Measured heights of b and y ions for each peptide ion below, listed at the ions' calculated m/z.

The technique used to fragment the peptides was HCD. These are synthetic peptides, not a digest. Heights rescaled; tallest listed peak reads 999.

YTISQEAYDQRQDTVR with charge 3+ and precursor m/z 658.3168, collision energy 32
175.119  189 (y1)
265.118  328 (b2)
274.187  17 (y2)
375.235  174 (y3)
378.202  7 (b3)
387.714  10 (y6++)
451.744  367 (y7++)
465.234  13 (b4)
490.262  16 (y4)
509.257  47 (y8++)
590.789  47 (y9++)
593.293  2 (b5)
618.321  28 (y5)
626.307  186 (y10++)
690.829  155 (y11++)
742.344  12 (b12++)
754.858  217 (y12++)
774.422  7 (y6)
798.374  999 (y13++)
854.916  712 (y14++)
902.480  23 (y7)
905.440  204 (y15++)
956.436  1 (b8)
1180.571  1 (y9)
1199.521  1 (b10)
1251.608  1 (y10)

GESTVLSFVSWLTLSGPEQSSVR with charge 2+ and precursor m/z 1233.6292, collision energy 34
175.119  326 (y1)
187.071  126 (b2)
274.103  186 (b3)
474.219  257 (b5)
576.310  167 (y5)
802.405  235 (y7)
859.427  999 (y8)
946.459  719 (y9)
1059.543  402 (y10)
1160.591  630 (y11)
1273.675  615 (y12)
1459.754  395 (y13)
1546.786  869 (y14)
1645.854  510 (y15)
1792.923  296 (y16)
1879.955  309 (y17)

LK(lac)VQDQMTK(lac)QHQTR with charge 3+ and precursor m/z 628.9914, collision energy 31
175.119  166 (y1)
271.146  23 (y4++)
271.171  2 (b4++)
276.167  213 (y2)
314.207  999 (b2)
335.175  5 (y5++)
404.225  247 (y3)
413.276  173 (b3)
435.233  33 (y6++)
458.234  6 (b7++)
485.757  128 (y7++)
508.758  4 (b8++)
541.284  464 (y4)
541.334  42 (b4)
551.277  67 (y8++)
615.306  145 (y9++)
656.361  9 (b5)
669.343  293 (y5)
672.820  317 (y10++)
736.849  316 (y11++)
784.420  29 (b6)
786.383  924 (y12++)
855.928  3 (b13++)
869.459  177 (y6)
886.441  211 (y13++)
915.460  8 (b7)
970.506  323 (y7)
1101.547  259 (y8)
1229.606  56 (y9)
1344.632  170 (y10)
1344.683  4 (b10)
1472.691  16 (y11)

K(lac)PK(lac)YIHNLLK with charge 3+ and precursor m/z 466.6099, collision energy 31
147.113  999 (y1)
187.144  447 (y3++)
244.166  37 (y4++)
260.197  287 (y2)
298.176  412 (b2)
312.695  243 (y5++)
373.281  34 (y3)
450.769  147 (y7++)
456.253  420 (b6++)
487.324  102 (y4)
498.292  561 (b3)
513.274  947 (b7++)
550.827  194 (y8++)
569.816  589 (b8++)
599.353  982 (y9++)
624.383  267 (y5)
626.358  230 (b9++)
661.356  248 (b4)
737.467  80 (y6)
774.440  219 (b5)
900.530  136 (y7)
911.499  63 (b6)
1025.542  27 (b7)
1100.646  31 (y8)
1138.625  6 (b8)
1197.699  11 (y9)

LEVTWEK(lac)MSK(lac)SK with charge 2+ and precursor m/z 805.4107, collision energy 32
147.113  604 (y1)
234.145  570 (y2)
243.134  999 (b2)
342.202  165 (b3)
434.261  130 (y3)
443.250  167 (b4)
521.293  161 (y4)
652.333  332 (y5)
684.347  132 (y10++)
852.450  235 (y6)
981.492  422 (y7)
1167.571  325 (y8)
1268.619  438 (y9)
1367.688  114 (y10)

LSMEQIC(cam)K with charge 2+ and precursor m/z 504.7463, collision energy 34
147.113  999 (y1)
201.123  586 (b2)
307.143  646 (y2)
332.164  80 (b3)
420.228  136 (y3)
548.286  162 (y4)
589.265  92 (b5)
677.329  249 (y5)
808.369  384 (y6)
895.401  361 (y7)